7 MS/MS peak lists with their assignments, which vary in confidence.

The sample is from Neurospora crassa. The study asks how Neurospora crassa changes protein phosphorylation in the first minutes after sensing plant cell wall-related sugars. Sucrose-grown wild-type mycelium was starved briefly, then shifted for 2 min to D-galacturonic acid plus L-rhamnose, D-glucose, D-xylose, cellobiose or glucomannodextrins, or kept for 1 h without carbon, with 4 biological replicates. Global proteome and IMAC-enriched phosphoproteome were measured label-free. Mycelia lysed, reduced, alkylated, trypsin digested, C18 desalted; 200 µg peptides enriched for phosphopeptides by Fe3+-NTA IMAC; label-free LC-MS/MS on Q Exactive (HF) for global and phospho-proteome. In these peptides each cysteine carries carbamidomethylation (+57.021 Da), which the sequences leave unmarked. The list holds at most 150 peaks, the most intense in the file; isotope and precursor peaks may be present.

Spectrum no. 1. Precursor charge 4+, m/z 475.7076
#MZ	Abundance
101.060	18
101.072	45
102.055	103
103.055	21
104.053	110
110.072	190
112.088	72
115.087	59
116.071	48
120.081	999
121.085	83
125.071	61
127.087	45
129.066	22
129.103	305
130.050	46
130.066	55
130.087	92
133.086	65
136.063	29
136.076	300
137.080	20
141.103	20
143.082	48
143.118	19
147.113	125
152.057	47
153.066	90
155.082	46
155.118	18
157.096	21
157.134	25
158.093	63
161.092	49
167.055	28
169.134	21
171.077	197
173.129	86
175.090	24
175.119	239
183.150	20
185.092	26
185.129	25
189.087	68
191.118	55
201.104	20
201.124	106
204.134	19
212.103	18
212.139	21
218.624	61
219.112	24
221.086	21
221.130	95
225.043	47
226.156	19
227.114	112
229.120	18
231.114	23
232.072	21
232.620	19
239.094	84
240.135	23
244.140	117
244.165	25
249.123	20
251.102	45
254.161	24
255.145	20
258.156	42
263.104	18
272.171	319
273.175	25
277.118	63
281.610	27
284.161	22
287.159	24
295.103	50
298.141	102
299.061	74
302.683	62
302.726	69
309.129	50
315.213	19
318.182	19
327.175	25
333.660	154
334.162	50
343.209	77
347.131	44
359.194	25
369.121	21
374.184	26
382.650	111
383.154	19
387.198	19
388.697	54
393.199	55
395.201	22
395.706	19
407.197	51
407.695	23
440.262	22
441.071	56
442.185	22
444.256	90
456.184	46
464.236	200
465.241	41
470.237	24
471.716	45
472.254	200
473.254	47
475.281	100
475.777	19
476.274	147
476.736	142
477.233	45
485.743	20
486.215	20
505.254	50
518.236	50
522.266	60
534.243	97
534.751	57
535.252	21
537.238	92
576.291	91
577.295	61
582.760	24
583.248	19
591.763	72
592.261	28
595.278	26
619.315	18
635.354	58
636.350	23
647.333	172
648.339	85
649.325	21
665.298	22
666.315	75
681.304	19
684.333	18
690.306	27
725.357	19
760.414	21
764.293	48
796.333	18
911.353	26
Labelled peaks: none made
Rank 1: no confident match

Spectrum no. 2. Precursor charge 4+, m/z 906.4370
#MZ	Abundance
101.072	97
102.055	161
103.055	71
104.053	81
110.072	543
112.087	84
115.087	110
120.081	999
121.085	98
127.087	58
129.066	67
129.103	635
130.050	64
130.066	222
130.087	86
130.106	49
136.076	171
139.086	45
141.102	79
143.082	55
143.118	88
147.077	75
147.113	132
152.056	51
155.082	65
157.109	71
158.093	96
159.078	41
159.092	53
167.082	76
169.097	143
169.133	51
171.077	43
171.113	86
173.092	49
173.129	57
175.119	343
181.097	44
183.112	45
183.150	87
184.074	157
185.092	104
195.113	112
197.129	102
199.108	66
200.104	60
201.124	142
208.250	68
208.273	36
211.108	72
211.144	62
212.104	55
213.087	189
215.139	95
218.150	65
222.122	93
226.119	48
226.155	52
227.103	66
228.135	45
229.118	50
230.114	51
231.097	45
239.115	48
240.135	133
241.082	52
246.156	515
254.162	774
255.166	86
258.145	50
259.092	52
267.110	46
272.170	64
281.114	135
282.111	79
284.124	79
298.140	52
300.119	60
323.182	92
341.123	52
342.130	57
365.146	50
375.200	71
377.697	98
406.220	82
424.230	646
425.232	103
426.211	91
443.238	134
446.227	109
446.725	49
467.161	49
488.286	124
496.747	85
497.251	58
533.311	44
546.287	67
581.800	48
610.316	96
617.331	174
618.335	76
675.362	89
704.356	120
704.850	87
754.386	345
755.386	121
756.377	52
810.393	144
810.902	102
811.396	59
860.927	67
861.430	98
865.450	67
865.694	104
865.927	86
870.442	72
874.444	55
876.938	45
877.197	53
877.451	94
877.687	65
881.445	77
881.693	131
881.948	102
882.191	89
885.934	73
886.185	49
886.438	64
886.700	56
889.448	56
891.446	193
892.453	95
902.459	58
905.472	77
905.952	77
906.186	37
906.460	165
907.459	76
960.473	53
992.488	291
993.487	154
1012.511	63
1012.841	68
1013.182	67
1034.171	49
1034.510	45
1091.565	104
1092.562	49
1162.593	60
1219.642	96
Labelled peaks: none made
Rank 1: no reliable match

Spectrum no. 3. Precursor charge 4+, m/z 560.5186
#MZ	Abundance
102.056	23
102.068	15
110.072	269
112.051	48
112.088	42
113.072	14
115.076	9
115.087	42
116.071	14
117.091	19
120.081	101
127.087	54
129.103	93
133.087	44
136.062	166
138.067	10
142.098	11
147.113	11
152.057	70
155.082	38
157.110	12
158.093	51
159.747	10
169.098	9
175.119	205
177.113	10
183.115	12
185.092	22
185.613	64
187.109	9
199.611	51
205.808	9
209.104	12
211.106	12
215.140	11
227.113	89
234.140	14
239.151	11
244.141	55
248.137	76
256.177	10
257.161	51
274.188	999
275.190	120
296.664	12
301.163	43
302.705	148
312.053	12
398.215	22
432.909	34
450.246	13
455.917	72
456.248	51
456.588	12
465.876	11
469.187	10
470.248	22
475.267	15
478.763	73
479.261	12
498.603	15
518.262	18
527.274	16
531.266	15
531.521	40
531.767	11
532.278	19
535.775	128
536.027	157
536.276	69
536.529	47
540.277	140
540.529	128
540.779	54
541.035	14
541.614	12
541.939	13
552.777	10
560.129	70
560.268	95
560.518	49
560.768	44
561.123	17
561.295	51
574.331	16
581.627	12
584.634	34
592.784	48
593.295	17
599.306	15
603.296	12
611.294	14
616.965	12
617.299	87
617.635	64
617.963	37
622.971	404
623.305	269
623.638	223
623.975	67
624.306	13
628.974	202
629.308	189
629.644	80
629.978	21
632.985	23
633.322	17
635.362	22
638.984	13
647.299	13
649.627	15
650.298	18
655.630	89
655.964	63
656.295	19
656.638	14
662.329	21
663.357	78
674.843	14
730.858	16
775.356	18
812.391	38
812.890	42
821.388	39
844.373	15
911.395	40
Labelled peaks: none made
Rank 1: no peptide assigned

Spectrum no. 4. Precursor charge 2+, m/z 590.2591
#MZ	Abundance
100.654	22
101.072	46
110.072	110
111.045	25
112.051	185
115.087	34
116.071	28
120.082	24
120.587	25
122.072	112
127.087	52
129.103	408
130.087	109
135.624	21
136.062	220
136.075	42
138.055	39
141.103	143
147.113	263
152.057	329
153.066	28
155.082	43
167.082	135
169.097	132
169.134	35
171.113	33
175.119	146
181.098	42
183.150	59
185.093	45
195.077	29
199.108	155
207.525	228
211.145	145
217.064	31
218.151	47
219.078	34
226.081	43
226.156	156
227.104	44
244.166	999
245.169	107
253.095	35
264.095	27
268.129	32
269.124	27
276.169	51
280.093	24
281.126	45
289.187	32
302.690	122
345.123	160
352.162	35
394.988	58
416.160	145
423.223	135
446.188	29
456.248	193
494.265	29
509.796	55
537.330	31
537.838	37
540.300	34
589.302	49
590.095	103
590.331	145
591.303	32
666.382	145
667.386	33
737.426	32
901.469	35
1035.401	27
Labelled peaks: 147.11 [y1 +K] | 244.17 [y2 +P] | 456.25 [y4 +PD] | 666.38 [y6 +PL] | 737.43 [y7 +A] | 129.10 [y1-18] | 130.09 [y1-17] | 226.16 [y2-18] | 276.17 [y5-18(2+)] | 217.06 [b2-98] | 345.12 [b3-98] | 416.16 [b4-98] | 423.22 [int PLPD] | 101.07 [imm(Q)] | 245.17 [y2 isotope] | 667.39 [y6 isotope]
Rank 1: M(+15.99)S(+79.97)QAPLPDPK, firm

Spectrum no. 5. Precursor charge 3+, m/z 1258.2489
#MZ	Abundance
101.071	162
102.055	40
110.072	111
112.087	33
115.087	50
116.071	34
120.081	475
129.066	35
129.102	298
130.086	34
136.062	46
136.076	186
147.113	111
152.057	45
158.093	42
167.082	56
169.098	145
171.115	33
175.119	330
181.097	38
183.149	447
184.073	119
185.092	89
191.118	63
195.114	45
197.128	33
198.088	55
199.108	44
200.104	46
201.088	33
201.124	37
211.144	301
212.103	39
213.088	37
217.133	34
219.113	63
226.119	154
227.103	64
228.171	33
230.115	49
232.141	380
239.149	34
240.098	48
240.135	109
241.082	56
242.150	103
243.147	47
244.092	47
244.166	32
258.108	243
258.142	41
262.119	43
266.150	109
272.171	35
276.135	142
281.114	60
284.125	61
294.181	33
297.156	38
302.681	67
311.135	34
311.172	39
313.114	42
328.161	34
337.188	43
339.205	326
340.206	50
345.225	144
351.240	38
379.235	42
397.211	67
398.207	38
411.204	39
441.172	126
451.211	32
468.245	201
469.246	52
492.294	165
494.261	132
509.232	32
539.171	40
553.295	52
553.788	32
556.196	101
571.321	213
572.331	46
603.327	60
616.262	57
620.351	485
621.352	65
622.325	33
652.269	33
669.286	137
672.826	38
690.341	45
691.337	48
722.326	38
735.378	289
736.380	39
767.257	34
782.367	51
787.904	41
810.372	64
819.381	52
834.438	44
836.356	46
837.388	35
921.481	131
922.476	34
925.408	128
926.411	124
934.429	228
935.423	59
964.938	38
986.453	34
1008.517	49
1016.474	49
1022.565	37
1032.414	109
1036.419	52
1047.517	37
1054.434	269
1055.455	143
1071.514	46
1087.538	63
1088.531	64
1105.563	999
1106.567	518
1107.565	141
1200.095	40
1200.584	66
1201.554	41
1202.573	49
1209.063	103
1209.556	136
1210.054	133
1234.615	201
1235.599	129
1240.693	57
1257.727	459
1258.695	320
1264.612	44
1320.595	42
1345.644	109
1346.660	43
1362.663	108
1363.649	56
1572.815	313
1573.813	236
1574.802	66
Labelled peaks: 175.12 [y1 +R] | 232.14 [y2 +G] | 345.23 [y3 +L] | 492.29 [y4 +F] | 620.35 [y5 +Q] | 735.38 [y6 +D] | 834.44 [y7 +V] | 921.48 [y8 +S] | 1008.52 [y9 +S] | 1105.56 [y10 +P] | 1234.62 [y11 +E] | 1362.66 [y12 +Q] | 1572.82 [y14 +PI] | 219.11 [b2 +AF] | 276.14 [b3 +G] | 810.37 [b7] | 925.41 [b8 +D] | 158.09 [y1-17] | 603.33 [y5-17] | 1088.53 [y10-17] | 1345.64 [y12-17] | 672.83 [y12-18(2+)] | 616.26 [b11-17(2+)] | 191.12 [a2] | 167.08 [int PS-18] | 169.10 [int PA] | 171.12 [int LG] | 183.15 [int LP-28] | 185.09 [int PS] | 195.11 [int PP] | 199.11 [int EP-28] | 211.14 [int LP] | 227.10 [int EP] | 230.12 [int QE-28] | 240.10 [int QE-18] | 240.14 [int KE-18] | 242.15 [int IQ] | 243.15 [int NK] | 244.09 [int QD] | 258.11 [int QE] | 258.14 [int KE] | 266.15 [int PPA] | 339.21 [int PIQ] | 379.24 [int PPAL] | 397.21 [int PALD] | 468.25 [int PIQE] | 494.26 [int PPALD] | 101.07 [imm(Q)] | 102.06 [imm(E)] | 112.09 [imm(R-17)] | 120.08 [imm(F)] | 136.08 [imm(Y)] | 340.21 [int PIQ isotope] | 398.21 [int PALD isotope] | 469.25 [int PIQE isotope] | 621.35 [y5 isotope] | 736.38 [y6 isotope] | 922.48 [y8 isotope] | 926.41 [b8 isotope] | 1106.57 [y10 isotope] | 1107.57 [y10 2nd isotope] | 1235.60 [y11 isotope] | 1346.66 [y12-17 isotope] | 1363.65 [y12 isotope] | 1573.81 [y14 isotope] | 1574.80 [y14 2nd isotope]
Rank 1: AFGYNKEDEPPALDS(+79.97)QQDLPIQEPSSVDQFLGR at M+2, firm

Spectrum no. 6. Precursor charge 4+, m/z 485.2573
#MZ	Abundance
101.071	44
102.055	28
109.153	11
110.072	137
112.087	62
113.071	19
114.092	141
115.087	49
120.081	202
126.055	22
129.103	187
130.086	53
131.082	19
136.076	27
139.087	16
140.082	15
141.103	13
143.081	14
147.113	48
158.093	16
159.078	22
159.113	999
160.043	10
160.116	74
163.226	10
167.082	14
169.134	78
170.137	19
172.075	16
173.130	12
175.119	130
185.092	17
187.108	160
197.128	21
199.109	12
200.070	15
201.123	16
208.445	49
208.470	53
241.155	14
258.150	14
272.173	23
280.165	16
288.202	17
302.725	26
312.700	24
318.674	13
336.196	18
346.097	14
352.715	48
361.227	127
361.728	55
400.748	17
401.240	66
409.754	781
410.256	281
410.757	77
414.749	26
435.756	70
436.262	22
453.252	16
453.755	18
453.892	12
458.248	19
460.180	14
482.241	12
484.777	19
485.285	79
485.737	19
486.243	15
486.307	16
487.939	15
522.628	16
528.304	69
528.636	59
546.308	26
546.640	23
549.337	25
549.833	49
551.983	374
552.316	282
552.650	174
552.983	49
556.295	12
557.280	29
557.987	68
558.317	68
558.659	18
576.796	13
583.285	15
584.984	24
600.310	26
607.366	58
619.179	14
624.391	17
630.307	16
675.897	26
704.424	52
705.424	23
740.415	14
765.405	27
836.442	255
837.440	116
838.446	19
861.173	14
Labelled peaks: 175.12 [y1 +R] | 272.17 [y2 +P] | 624.39 [y5 +PRV] | 312.70 [y5(2+)] | 361.23 [y6(2+) +P] | 241.16 [y6(3+)] | 409.75 [y7(2+) +P] | 187.11 [b2 +SV] | 258.15 [b3 +A] | 556.30 [b15(3+)] | 158.09 [y1-17] | 607.37 [y5-17] | 704.42 [y6-17] | 352.72 [y6-17(2+)] | 401.24 [y7-17(2+)] | 549.34 [y10-98(2+)] | 159.11 [a2] | 131.08 [int AS-28] | 159.08 [int AS] | 169.13 [int PV-28] | 197.13 [int PV] | 486.24 [int SQNR] | 101.07 [imm(Q)] | 112.09 [imm(R-17)] | 160.12 [a2 isotope] | 170.14 [int PV-28 isotope] | 361.73 [y6(2+) isotope] | 410.26 [y7(2+) isotope] | 410.76 [y7(2+) 2nd isotope] | 705.42 [y6-17 isotope]
Rank 1: SVASQNRPVT(+79.97)PPPRVPR, good / SVAS(+79.97)QNRPVTPPPRVPR, speculative
The fragments leave the site open.

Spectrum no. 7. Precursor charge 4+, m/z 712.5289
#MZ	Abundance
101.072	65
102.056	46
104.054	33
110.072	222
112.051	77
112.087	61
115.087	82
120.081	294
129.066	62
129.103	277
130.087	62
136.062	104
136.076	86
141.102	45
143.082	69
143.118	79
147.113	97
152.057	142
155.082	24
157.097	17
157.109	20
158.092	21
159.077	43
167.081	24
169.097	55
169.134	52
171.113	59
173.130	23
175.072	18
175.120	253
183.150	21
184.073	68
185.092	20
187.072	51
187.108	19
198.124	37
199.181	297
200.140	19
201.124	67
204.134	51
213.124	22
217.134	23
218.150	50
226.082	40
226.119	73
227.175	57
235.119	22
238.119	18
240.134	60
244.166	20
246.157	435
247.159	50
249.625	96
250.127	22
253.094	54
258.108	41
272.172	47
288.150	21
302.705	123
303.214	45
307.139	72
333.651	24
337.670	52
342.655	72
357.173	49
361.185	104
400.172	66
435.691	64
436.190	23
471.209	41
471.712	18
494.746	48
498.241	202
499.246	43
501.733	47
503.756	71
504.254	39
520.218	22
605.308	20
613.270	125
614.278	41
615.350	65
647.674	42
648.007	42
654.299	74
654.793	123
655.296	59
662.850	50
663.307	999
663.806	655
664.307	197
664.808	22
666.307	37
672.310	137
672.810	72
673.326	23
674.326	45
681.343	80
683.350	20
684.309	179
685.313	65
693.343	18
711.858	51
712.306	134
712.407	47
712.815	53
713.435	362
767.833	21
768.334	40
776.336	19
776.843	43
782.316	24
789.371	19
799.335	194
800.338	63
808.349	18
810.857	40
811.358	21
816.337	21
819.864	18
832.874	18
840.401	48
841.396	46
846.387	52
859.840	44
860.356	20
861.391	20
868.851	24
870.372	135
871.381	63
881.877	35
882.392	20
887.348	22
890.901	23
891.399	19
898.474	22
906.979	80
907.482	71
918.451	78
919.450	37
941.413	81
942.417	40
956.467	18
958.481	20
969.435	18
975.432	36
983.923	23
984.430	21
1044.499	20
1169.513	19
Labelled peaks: none made
Rank 1: unknown